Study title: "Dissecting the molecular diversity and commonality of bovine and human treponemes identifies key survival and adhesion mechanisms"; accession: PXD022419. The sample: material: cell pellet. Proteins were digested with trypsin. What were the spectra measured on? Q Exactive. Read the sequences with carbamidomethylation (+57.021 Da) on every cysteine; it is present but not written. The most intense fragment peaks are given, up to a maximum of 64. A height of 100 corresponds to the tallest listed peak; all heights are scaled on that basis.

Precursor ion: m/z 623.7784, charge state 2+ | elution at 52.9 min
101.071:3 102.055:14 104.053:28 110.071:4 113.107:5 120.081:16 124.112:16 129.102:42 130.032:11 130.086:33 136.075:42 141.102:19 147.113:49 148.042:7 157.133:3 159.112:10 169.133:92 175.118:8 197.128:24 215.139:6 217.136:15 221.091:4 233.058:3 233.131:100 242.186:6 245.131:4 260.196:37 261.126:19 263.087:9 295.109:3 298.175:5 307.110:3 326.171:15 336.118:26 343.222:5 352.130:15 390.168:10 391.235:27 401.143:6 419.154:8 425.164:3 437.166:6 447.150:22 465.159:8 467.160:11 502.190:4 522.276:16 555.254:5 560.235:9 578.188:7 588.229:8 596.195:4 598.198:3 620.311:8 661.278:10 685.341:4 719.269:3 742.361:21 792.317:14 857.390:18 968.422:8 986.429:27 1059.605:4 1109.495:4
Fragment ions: 147.11 y1, 260.20 y2, 391.24 y3, 522.28 y4, 685.34 y5, 742.36 y6, 857.39 y7, 986.43 y8, 261.13 b2, 390.17 b3, 129.10 y1-18, 130.09 y1-17, 242.19 y2-18, 968.42 y8-18, 197.13 b2-64, 326.17 b3-64, 661.28 b6-64, 792.32 b7-64, 233.13 a2, 217.14 int ML-28, 221.09 int GY, 245.13 int ML, 263.09 int MM, 295.11 int YM, 336.12 int DGY, 352.13 int GYM, 465.16 int EDGY, 467.16 int DGYM, 102.06 imm E, 104.05 imm M, 136.08 imm Y
First choice: M[+15.9949]LEDGYMMLK
Estimated confidence: very high
Not ruled out: none
Modifications: oxidation on M1
Elemental formula: C53H87N11O17S3
Backbone bonds with an ion: 8 of 9
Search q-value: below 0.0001
Protein match: Electron transfer flavoprotein alpha/beta-subunit N-terminal domain-containing protein (HMPREF9195_00089, A0AA87NU80)